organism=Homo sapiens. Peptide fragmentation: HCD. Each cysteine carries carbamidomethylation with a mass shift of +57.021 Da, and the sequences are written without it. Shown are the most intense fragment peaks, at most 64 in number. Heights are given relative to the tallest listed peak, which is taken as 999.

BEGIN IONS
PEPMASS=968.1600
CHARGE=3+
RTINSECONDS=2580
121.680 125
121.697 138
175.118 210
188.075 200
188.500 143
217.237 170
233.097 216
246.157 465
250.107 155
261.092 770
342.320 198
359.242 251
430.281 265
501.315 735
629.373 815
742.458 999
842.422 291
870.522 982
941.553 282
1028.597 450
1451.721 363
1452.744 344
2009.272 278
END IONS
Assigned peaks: 175.118 [y1 +R] | 246.157 [y2 +A] | 359.242 [y3 +L] | 430.281 [y4 +A] | 501.315 [y5 +A] | 629.373 [y6 +Q] | 742.458 [y7 +L] | 870.522 [y8 +Q] | 941.553 [y9 +A] | 1028.597 [y10 +S] | 1451.721 [y13 +MEY] | 233.097 [ME-CO internal] | 261.092 [ME internal]
Suggested sequence: [+43.0058]-ESVPQIPMLREKMEYSAQLQAALAR (90%)
Molecular formula: C125H208N36O39S2 | Theoretical neutral mass: 2901.4841 Da | Mass error: -8.9 ppm | Share of listed intensity explained: 77% | Organism: Homo sapiens | Precursor neutral mass: 2901.458 Da